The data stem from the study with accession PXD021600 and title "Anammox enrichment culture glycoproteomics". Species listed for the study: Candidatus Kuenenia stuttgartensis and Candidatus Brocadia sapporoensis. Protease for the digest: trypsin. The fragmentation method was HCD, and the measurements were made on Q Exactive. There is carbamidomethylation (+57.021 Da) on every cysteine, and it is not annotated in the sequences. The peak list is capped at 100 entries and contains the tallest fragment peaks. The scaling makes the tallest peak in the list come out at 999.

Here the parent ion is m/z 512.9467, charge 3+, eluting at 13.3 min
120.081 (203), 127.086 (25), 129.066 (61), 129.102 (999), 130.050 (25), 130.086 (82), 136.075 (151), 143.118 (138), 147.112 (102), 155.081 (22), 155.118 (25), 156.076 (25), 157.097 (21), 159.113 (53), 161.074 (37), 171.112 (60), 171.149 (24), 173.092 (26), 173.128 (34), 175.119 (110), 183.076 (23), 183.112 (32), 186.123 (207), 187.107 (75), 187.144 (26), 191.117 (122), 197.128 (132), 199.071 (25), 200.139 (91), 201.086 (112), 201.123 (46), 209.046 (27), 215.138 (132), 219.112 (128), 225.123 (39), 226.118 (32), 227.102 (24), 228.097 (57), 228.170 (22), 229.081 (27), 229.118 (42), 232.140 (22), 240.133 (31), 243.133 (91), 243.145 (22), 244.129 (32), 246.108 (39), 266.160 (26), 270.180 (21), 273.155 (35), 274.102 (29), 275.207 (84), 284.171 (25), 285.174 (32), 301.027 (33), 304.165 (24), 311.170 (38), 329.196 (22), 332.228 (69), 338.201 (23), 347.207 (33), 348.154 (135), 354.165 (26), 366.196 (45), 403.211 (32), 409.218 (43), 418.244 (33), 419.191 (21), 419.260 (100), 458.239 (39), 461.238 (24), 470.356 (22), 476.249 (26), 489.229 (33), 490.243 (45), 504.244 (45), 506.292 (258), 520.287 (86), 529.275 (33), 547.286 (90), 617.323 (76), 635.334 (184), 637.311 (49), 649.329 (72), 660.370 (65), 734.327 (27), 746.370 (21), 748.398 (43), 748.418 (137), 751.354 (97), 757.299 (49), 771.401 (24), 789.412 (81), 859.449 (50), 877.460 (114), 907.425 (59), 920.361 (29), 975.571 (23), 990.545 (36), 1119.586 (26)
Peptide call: AKFAEIEIESSGKK (99%)
PTMs: none; Molecular formula: C68H113N17O23; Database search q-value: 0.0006
Peak identities: [(120.081, "imm. F"), (129.102, "y1-H2O"), (130.086, "y1-NH3"), (147.112, "y1"), (183.112, "b2-NH3"), (200.139, "b2"), (273.155, "internal-SGK"), (275.207, "y2"), (329.196, "b3-H2O"), (332.228, "y3"), (347.207, "b3"), (348.154, "internal-FAE"), (366.196, "y7-NH3^2"), (418.244, "b4"), (419.260, "y4"), (461.238, "internal-FAEI"), (476.249, "internal-KFAE"), (506.292, "y5"), (529.275, "b5-H2O"), (547.286, "b5"), (617.323, "y6-H2O"), (635.334, "y6"), (660.370, "b6"), (748.418, "y7"), (771.401, "b7-H2O"), (789.412, "b7"), (859.449, "y8-H2O"), (877.460, "y8"), (990.545, "y9"), (1119.586, "y10")]